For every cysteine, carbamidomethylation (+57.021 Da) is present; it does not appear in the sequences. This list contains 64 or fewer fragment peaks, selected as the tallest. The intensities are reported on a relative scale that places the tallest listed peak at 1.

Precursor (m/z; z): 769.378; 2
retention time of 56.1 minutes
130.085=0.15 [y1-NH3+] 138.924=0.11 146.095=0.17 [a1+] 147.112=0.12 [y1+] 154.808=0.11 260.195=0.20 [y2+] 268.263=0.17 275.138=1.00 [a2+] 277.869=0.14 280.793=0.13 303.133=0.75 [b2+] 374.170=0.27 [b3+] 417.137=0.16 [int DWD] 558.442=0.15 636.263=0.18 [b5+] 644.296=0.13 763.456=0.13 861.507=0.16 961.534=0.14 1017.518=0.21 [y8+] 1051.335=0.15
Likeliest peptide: (+26.02)-FEAFDWDVLEIK, 90%
Mods: an acetaldehyde adduct on the N-terminus
Monoisotopic mass: 1536.7500 Da
Explained intensity: 68%
Bonds covered: 6 of 11
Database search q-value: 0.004
Protein match: Transketolase domain protein (Fjoh_0048, A5FNX7)
Observed mass: 1536.741 Da
Order not fixed by the main ion series: F1-E2, W6-E10

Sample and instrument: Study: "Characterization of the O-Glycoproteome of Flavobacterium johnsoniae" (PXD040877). The specimen is from Flavobacterium johnsoniae UW101. Cells fractionated into membrane, soluble and culture fluid; SDS-PAGE, 12 gel bands excised, in-gel trypsin digestion; label-free LC-MS/MS on Orbitrap Fusion Lumos. The sample: strain: UW101; material: soluble fraction; extract: SDS-PAGE gel bands, trypsin digest. Enzyme used for proteolysis: trypsin. These spectra were measured on Orbitrap Fusion Lumos.